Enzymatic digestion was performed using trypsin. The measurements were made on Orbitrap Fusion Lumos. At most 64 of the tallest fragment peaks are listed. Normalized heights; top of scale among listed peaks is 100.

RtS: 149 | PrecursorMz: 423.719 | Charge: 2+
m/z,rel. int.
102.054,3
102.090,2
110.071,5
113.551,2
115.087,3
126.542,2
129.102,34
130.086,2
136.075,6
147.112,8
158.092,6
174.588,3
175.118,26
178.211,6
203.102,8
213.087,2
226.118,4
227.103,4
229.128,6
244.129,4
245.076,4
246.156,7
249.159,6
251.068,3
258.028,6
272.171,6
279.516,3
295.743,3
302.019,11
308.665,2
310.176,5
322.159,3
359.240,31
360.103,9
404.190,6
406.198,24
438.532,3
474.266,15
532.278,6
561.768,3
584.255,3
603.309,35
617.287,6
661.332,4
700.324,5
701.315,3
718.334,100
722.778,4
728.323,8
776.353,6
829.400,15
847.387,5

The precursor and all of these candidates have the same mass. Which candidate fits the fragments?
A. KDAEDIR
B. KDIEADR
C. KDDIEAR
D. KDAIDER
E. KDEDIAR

Candidate E. b and y ions matched: 5 for A, 4 for B, 5 for C, 5 for D and 7 for E.

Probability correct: 0.99
Fragment annotation: 102.054 imm(E), 158.092 y1-NH3, 175.118 y1, 226.118 b2-H2O, 227.103 b2-NH3, 229.128 y2-NH3, 244.129 b2, 245.076 internal DE, 246.156 y2, 359.240 y3, 360.103 internal DED, 474.266 y4, 584.255 b5-NH3, 603.309 y5, 700.324 y6-H2O, 701.315 y6-NH3, 718.334 y6